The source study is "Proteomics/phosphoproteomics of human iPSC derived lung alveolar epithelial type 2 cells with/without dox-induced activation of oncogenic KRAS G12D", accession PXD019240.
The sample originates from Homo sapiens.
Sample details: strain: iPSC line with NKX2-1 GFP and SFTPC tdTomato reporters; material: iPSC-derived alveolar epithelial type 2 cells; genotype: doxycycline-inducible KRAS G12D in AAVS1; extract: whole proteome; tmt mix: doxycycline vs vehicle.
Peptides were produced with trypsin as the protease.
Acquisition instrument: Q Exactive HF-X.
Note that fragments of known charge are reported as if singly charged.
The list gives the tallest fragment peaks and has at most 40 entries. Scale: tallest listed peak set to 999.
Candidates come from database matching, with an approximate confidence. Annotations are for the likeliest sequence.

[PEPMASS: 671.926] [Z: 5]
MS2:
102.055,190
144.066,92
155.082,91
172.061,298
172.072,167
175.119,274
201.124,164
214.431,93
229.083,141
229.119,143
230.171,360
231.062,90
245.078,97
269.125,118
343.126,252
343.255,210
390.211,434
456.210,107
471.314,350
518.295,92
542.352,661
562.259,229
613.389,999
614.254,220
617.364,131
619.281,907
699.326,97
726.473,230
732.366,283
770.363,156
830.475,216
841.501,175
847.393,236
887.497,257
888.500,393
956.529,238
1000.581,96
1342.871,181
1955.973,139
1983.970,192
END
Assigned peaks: b4 (613.389); y7 (619.281); b3 (542.352); y4 (390.211); cleaved tag (230.171); b2 (471.314); y8 (732.366); y1 (175.119); b7 (956.529); y9 (847.393); b5 (726.473); y6 (562.259); b1 (343.255); b17 (1983.970); Imm-E (102.055); b6 (841.501); int GN (172.072); int SL (201.124); int LD (229.119); a17 (1955.973); int PGN (269.125); int DE (245.078); int PG (155.082); int DD (231.062)
Possible peptides:
1) [TMT6plex]-LQAALDDEEAGGRPAMEPGNGSLDLGGDSAGR [90%]
Modified residues: a TMT 6/10/11-plex tag on the N-terminus
Calculated mass: 3354.5949 Da
Cleavages seen: 14 of 31
Organism: Homo sapiens
Precursor neutral mass: 3354.594 Da
Order taken from the database: E8-E17, P18-L23, G27-D28, S29-G31